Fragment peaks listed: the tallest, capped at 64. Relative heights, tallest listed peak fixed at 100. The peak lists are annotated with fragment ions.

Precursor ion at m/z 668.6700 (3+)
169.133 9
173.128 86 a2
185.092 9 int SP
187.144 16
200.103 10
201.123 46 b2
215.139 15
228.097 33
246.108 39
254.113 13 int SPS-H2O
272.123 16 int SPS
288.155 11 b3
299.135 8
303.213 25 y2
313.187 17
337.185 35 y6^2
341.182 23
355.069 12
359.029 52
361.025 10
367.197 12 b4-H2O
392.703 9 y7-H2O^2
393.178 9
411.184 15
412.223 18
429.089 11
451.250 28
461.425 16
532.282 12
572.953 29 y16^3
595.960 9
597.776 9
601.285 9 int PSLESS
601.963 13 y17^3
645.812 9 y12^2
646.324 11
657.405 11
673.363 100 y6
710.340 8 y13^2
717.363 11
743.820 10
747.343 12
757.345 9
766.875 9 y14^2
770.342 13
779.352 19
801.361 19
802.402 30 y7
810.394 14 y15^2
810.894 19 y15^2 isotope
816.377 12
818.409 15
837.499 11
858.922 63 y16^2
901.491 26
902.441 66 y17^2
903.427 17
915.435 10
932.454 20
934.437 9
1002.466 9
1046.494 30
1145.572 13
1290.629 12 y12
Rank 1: SLSPSLESSSQVEPGTDRK (99%)
Mods: none | Monoisotopic mass: 2002.9807 Da | Error: +3.7 ppm | Matched intensity: 49% | Protein's organism: Homo sapiens | Measured neutral mass: 2002.988 Da

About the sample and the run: Sampled organism(s): Homo sapiens. Acquired with HCD fragmentation.